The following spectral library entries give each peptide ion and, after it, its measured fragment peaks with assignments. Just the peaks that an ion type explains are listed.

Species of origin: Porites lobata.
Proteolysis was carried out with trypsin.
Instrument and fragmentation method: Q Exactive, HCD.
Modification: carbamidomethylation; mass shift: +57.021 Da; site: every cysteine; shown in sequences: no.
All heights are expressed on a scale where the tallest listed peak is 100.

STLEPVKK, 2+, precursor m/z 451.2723
70.0659 33 imm. P
72.0815 37 imm. V
74.0607 9 imm. T
84.0450 11 imm. E-H2O
84.0814 19 imm. K-NH3
86.0970 100 imm. L/I
102.0553 3 imm. E
129.1023 36 y1-H2O+
130.0864 16 y1-NH3+
147.1127 28 y1+
161.0920 33 a2+
171.0764 6 b2-H2O+
187.1438 10 internal-TL-CO
189.0868 34 b2+
197.1283 9 internal-PV
215.1390 17 internal-TL
225.1229 7 internal-LE-H2O
243.1337 15 internal-LE
275.2076 9 y2+
284.1601 19 b3-H2O+
325.2234 11 internal-PVK
357.2324 10 y6++
407.7545 8 y7++
442.2655 5 p-H2O++
471.3291 44 y4+
582.3586 9 y5-H2O+
600.3707 10 y5+
713.4552 18 y6+
Estimated probability: 0.99

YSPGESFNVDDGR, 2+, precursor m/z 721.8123
120.0807 7 imm. F
127.0867 5 internal-PG-CO
136.0757 19 imm. Y
155.0814 19 internal-PG
175.1188 5 y1+
185.0918 4 internal-SP
223.1076 17 a2+
232.1402 36 y2+
251.1027 7 b2+
284.1238 23 internal-PGE
347.1669 13 y3+
348.1552 9 b3+
371.1555 8 internal-SPGE
462.1935 11 y4+
561.2643 8 y5+
587.7598 9 y11-H2O++
596.7646 100 y11++
640.2790 6 y12++
675.3049 16 y6+
822.3732 13 y7+
909.4046 27 y8+
1038.4486 11 y9+
1095.4692 23 y10+
1192.5214 15 y11+
Estimated probability: 0.99

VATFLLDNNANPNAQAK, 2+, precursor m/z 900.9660
129.1024 11 y1-H2O+
130.0863 7 y1-NH3+
147.1128 13 y1+
171.1127 12 b2+
173.0920 7 internal-AT
218.1499 19 y2+
221.1284 10 internal-TF-CO
233.1648 7 internal-FL-CO
249.1233 18 internal-TF
254.1497 22 b3-H2O+
261.1597 12 internal-FL
272.1598 16 b3+
283.1400 6 internal-ANP
302.1499 16 internal-ATF-H2O
320.1603 11 internal-ATF
328.1982 8 y3-H2O+
329.1819 8 y3-NH3+
344.1966 5 internal-TFL-H2O
346.2083 15 y3+
362.2069 13 internal-TFL
391.2333 6 a4+
401.2184 19 b4-H2O+
411.1990 8 internal-PNAQ
417.2452 15 y4+
419.2288 7 b4+
433.2445 23 internal-ATFL
482.2363 7 internal-PNAQA
504.3169 11 a5+
514.3024 15 b5-H2O+
531.2884 6 y5+
532.3137 13 b5+
611.3139 8 y6-NH3+
627.3849 7 b6-H2O+
628.3413 100 y6+
725.3588 5 y7-NH3+
742.3828 29 y7+
813.4214 22 y8+
927.4643 15 y9+
1024.4796 5 y10-NH3+
1041.5081 22 y10+
1139.5061 12 y11-NH3+
1156.5336 53 y11+
1252.5933 10 y12-NH3+
1269.6178 46 y12+
1382.7023 17 y13+
Estimated probability: 0.99

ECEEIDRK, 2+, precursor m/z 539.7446
84.0449 25 imm. E-H2O
84.0813 32 imm. K-NH3
86.0970 34 imm. L/I
102.0553 45 a1+
129.1023 40 y1-H2O+
130.0863 17 y1-NH3+
133.0430 10 imm. C(cam)
147.1127 33 y1+
241.0814 5 internal-EE-H2O
259.0923 17 internal-EE
262.0851 9 a2+
272.0696 52 b2-H2O+
290.0801 17 b2+
303.2136 52 y2+
386.2032 7 y6-H2O++
395.2086 7 y6++
401.1121 23 b3-H2O+
401.2141 6 y3-NH3+
418.2408 26 y3+
475.2236 21 y7++
530.1550 11 b4-H2O+
530.7398 100 p-H2O++
531.3239 27 y4+
642.3582 8 y5-H2O+
643.3439 10 y5-NH3+
660.3671 35 y5+
771.3997 12 y6-H2O+
789.4095 36 y6+
Estimated probability: 0.99

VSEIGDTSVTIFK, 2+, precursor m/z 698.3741
102.0554 33 imm. E
120.0810 39 imm. F
129.1023 20 y1-H2O+
130.0863 12 y1-NH3+
143.1177 7 internal-IG-CO
147.1127 26 y1+
159.1128 22 a2+
169.0971 44 b2-H2O+
171.1127 8 internal-IG
187.1077 36 b2+
189.0871 9 internal-TS
197.1284 25 internal-TI-H2O
199.0713 18 internal-SE-H2O
201.1234 14 internal-VT
215.1390 30 internal-TI
217.0818 29 internal-SE
243.1337 9 internal-EI
294.1811 30 y2+
298.1396 100 b3-H2O+
316.1501 45 b3+
330.1655 10 internal-SEI
401.2389 11 internal-SVTI
407.2654 11 y3+
508.3127 19 y4+
607.3828 7 y5+
694.4131 12 y6+
795.4609 17 y7+
910.4873 18 y8+
967.5093 100 y9+
1080.5945 30 y10+
1209.6338 9 y11+
1296.6670 7 y12+
Estimated probability: 0.99